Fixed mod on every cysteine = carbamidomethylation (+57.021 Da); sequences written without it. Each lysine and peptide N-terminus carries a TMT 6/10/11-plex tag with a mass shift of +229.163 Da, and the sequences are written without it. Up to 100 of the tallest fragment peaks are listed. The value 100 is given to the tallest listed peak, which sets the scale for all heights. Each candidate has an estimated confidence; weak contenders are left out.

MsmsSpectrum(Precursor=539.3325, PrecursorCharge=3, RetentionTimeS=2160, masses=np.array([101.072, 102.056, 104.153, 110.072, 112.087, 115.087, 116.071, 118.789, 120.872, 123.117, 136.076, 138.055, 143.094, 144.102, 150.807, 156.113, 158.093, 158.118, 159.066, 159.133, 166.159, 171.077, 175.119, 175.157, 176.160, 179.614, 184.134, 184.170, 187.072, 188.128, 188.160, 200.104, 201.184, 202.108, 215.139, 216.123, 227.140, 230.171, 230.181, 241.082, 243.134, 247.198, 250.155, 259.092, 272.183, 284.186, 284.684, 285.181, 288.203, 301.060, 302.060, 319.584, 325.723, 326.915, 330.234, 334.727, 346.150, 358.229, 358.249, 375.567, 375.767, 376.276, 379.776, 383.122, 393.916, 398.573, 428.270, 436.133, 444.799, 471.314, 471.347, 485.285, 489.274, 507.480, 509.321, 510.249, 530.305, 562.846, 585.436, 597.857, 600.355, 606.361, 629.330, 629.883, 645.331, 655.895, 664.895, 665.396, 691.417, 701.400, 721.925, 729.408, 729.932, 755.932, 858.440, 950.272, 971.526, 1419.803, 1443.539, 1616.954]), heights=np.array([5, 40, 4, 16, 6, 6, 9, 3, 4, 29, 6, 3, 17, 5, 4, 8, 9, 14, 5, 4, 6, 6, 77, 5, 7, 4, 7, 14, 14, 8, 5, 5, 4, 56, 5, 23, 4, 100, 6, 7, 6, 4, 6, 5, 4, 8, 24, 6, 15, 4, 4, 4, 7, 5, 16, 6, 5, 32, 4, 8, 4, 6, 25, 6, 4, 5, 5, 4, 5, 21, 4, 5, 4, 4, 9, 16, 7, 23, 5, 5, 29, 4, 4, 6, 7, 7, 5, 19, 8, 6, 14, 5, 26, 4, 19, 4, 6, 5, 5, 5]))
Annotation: 230.171 = cleaved tag | 175.119 = y1 | 102.056 = imm(E) | 358.229 = b1 | 600.355 = b3 | 379.776 = y4++ | 858.440 = b5 | 330.234 = a1 | 288.203 = y2 | 158.093 = y1-NH3 | 655.895 = b7-H2O++ | 112.087 = imm(R-NH3) | 629.883 = y8++ | 971.526 = b6 | 664.895 = b7++ | 101.072 = imm(Q)
Sequence: QELEELKIR, fairly high, 90% / QLEEELKIR, very low, 10%
Modifications: only the fixed ones
Elemental formula: C66[13C]8H128N16[15N]2O21
Calculated mass: 1614.9711 Da
Backbone bonds with an ion: 6 of 8
From protein: Phosphoinositide 3-kinase regulatory subunit 4 (Pik3r4, Q8VD65)
Position in protein: 69-77
Precursor neutral mass: 1614.976 Da
Stretches of unproven order: E2-L3

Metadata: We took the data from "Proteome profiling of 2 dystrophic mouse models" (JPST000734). The sample was sourced from Mus musculus. Sample details: strain: C57BL/6 background; material: tibialis anterior muscle; health: mixed: healthy and Duchenne muscular dystrophy models; time: 80 weeks of age; multiplexed genotypes: wild type, mdx, mdx52 (3 mice each); fraction: IEF fraction 70. Digestion of the proteins employed trypsin. The peptide ions were fragmented by HCD; the mass spectrometer was Q Exactive.